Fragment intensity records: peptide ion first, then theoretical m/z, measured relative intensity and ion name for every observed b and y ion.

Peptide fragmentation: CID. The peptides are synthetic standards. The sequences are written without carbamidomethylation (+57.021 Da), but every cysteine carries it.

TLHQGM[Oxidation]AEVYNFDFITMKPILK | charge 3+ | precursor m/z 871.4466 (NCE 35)
-----
260.197|28 y2
269.143|6 b5^2
352.198|250 b3
365.238|41 y6^2
373.281|47 y3
378.179|14 b7^2
415.762|108 y7^2
470.334|440 y4
472.304|80 y8^2
480.257|257 b4
492.234|33 b9^2
537.278|81 b5
545.838|164 y9^2
573.766|39 b10^2
598.429|299 y5
603.352|68 y10^2
630.788|60 b11^2
676.886|30 y11^2
684.313|192 b6
704.322|105 b12^2
729.469|279 y6
733.907|155 y12^2
755.350|145 b7
761.835|96 b13^2
815.439|302 y13^2
830.517|892 y7
835.369|999 b14^2
864.973|9 y14^2
884.393|137 b8
891.911|61 b15^2
929.495|126 y15^2
942.435|143 b16^2
943.601|331 y8
965.013|212 y16^2
983.461|265 b9
1007.956|120 b17^2
1038.531|272 y17^2
1072.003|136 b18^2
1090.669|286 y9
1120.529|55 b19^2
1131.071|593 y19^2
1146.525|162 b10
1177.071|134 b20^2
1205.696|270 y10
1233.613|328 b21^2
1260.568|42 b11
1352.765|108 y11
1407.636|40 b12
1466.808|88 y12
1522.663|84 b13
1629.871|39 y13
1669.732|17 b14
1883.863|6 b16
1929.019|8 y16
-----

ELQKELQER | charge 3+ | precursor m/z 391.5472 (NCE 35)
-----
152.584|1 y2^2
175.119|34 y1
216.614|71 y3^2
243.134|16 b2
250.147|1 b4^2
273.156|51 y4^2
304.162|214 y2
314.669|5 b5^2
337.677|51 y5^2
371.193|49 b3
371.211|49 b6^2
401.725|999 y6^2
432.220|727 y3
435.240|47 b7^2
465.754|186 y7^2
499.287|30 b4
522.296|7 y8^2
545.304|41 y4
628.330|5 b5
674.347|4 y5
741.414|2 b6
-----

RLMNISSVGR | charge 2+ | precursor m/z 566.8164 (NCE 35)
-----
175.119|358 y1
232.140|84 y2
253.140|100 y5^2
270.192|108 b2
331.209|157 y3
358.200|94 b6^2
401.233|758 b3
418.241|201 y4
432.224|84 y8^2
451.250|244 b8^2
505.273|381 y5
515.276|465 b4
618.357|247 y6
628.360|380 b5
715.392|389 b6
732.400|498 y7
802.424|577 b7
863.440|514 y8
901.492|423 b8
958.514|607 b9
976.524|999 y9
-----

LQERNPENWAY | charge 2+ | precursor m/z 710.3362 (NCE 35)
-----
242.150|15 b2
253.118|16 y2
321.172|1 b5^2
371.193|12 b3
439.198|48 y3
491.241|28 b8^2
525.244|1 y8^2
527.294|100 b4
553.241|44 y4
584.281|396 b9^2
589.765|8 y9^2
619.799|999 b10^2
641.337|135 b5
653.794|10 y10^2
682.283|4 y5
738.389|9 b6
779.336|101 y6
867.432|105 b7
893.379|22 y7
981.475|160 b8
1049.480|16 y8
1167.554|62 b9
1178.522|40 y9
1238.591|15 b10
1306.581|1 y10
-----

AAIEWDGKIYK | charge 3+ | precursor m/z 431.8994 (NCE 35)
-----
143.081|79 b2
147.113|29 y1
212.134|2 y3^2
256.166|30 b3
276.181|7 y4^2
304.692|91 y5^2
310.176|11 y2
362.205|31 y6^2
423.260|76 y3
455.245|107 y7^2
492.761|11 b9^2
519.766|266 y8^2
551.355|6 y4
571.287|4 b5
574.293|87 b10^2
576.308|999 y9^2
608.377|9 y5
611.827|69 y10^2
686.314|19 b6
723.404|3 y6
871.431|1 b8
909.483|7 y7
1038.526|1 y8
-----

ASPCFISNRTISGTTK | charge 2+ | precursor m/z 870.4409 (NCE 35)
-----
248.160|2 y2
349.208|15 y3
406.230|36 y4
416.160|10 b4
432.251|6 y8^2
489.272|2 y9^2
493.262|89 y5
517.248|10 b9^2
563.228|23 b5
567.772|11 b10^2
589.330|22 y11^2
606.346|29 y6
624.314|4 b11^2
662.865|20 y12^2
667.830|12 b12^2
676.312|17 b6
696.340|16 b13^2
707.393|38 y7
742.880|26 y13^2
746.864|6 b14^2
763.344|28 b7
791.406|999 y14^2
797.388|23 b15^2
834.922|71 y15^2
863.495|24 y8
977.537|37 y9
1033.488|65 b9
1064.569|155 y10
1134.536|34 b10
1177.654|99 y11
1247.620|100 b11
1324.722|30 y12
1334.652|50 b12
1391.674|35 b13
1484.753|11 y13
1492.721|35 b14
1581.805|4 y14
1593.769|16 b15
-----

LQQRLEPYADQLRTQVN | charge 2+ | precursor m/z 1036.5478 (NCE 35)
-----
360.188|2 y3
370.208|7 b3
461.235|1 y4
526.310|18 b4
550.298|2 b9^2
617.337|6 y5
639.394|8 b5
671.841|10 b11^2
717.355|2 y12^2
728.383|4 b12^2
730.421|6 y6
768.436|200 b6
806.434|38 b13^2
851.947|10 y14^2
856.958|12 b14^2
858.479|211 y7
865.489|3 b7
920.987|80 b15^2
970.521|106 b16^2
973.506|21 y8
1028.552|999 b8
1044.543|5 y9
1099.589|28 b9
1207.607|3 y10
1214.616|475 b10
1304.659|147 y11
1342.675|6 b11
1433.702|12 y12
1455.759|14 b12
1546.786|12 y13
-----

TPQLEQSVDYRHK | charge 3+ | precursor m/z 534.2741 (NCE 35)
-----
199.108|171 b2
284.172|35 y2
302.172|357 y4^2
327.166|59 b3
359.685|61 y5^2
409.219|53 y6^2
440.250|146 b4
440.273|146 y3
452.735|116 y7^2
516.765|374 y8^2
569.293|100 b5
581.286|262 y9^2
603.336|114 y4
637.828|999 y10^2
659.325|69 b11^2
697.352|52 b6
701.857|699 y11^2
718.363|288 y5
727.855|417 b12^2
750.384|177 y12^2
784.384|79 b7
817.432|34 y6
883.452|34 b8
904.464|37 y7
998.479|230 b9
1032.522|10 y8
1161.542|6 b10
1161.565|6 y9
1274.649|7 y10
1317.643|6 b11
-----

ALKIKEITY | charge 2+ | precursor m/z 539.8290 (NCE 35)
-----
182.081|135 y1
185.128|60 b2
283.129|113 y2
313.223|61 b3
327.179|5 y5^2
342.226|8 b6^2
396.213|14 y3
426.307|259 b4
447.768|999 y7^2
449.292|853 b8^2
504.310|48 y8^2
525.255|49 y4
554.402|19 b5
653.350|165 y5
683.445|28 b6
766.435|335 y6
796.529|108 b7
894.529|170 y7
897.577|148 b8
-----

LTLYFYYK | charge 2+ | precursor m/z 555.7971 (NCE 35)
-----
215.139|197 b2
310.176|173 y2
328.223|14 b3
392.189|1 y5^2
448.731|89 y6^2
473.239|55 y3
491.286|50 b4
499.255|9 y7^2
620.308|166 y4
638.355|15 b5
783.371|424 y5
801.418|22 b6
896.455|999 y6
964.482|21 b7
997.503|98 y7
-----

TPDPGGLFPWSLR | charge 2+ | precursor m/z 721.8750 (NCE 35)
-----
288.203|10 y2
314.135|235 b3
375.235|55 y3
403.221|14 y6^2
411.187|12 b4
468.209|33 b5
516.785|16 y9^2
525.230|17 b6
561.314|37 y4
565.311|671 y10^2
622.825|260 y11^2
638.314|161 b7
658.367|835 y5
671.351|195 y12^2
785.383|218 b8
805.436|636 y6
882.436|8 b9
918.520|115 y7
975.541|169 y8
1032.562|175 y9
1068.515|21 b10
1129.615|999 y10
1155.547|11 b11
1244.642|171 y11
1268.631|31 b12
1341.695|4 y12
-----

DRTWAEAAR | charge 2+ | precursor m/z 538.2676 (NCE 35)
-----
175.119|34 y1
223.622|1 y4^2
246.156|4 y2
259.140|1 y5^2
272.135|23 b2
315.653|1 b5^2
317.193|102 y3
352.180|1 y6^2
373.183|7 b3
380.175|1 b6^2
402.704|1 y7^2
415.693|7 b7^2
446.236|24 y4
451.212|5 b8^2
480.754|999 y8^2
517.273|57 y5
559.262|8 b4
630.299|19 b5
703.352|57 y6
759.342|111 b6
804.400|96 y7
830.379|32 b7
901.416|69 b8
960.501|1 y8
-----